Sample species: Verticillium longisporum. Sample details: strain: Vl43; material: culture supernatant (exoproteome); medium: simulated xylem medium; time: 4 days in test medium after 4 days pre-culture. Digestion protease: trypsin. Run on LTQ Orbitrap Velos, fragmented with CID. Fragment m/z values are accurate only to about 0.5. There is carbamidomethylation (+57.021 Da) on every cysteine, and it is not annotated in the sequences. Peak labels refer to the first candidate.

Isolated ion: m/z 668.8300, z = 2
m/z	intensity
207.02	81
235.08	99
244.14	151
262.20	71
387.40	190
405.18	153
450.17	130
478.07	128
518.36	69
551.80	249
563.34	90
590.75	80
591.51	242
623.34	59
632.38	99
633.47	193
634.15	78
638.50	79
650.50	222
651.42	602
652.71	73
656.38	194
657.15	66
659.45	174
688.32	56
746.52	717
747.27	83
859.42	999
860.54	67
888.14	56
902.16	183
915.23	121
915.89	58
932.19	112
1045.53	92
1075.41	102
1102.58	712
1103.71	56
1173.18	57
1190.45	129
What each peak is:
| m/z | ion |
|---|---|
| 262.20 | y2 +DK |
| 405.18 | y3 +E(me) |
| 518.36 | y4 +I |
| 632.38 | y5 +N |
| 746.52 | y6 +N |
| 859.42 | y7 +L |
| 1045.53 | y8 +W |
| 1102.58 | y9 +G |
| 551.80 | y9++ |
| 633.47 | y10++ +Y |
| 235.08 | b2 +AY |
| 478.07 | b4 +GW |
| 591.51 | b5 +L |
| 1075.41 | b9 |
| 1190.45 | b10 +D |
| 244.14 | y2-H2O |
| 688.32 | b6-NH3 |
| 207.02 | a2 |
| 450.17 | a4 |
| 563.34 | a5 |
| 860.54 | y7 isotope |
| 1103.71 | y9 isotope |
Top candidate: AYGWLNNIE(me)DK (0.90)
Formula: C61H89N15O19; Backbone bonds with an ion: 10 of 10; Observed mass: 1335.645 Da; Residues the ladder does not order: none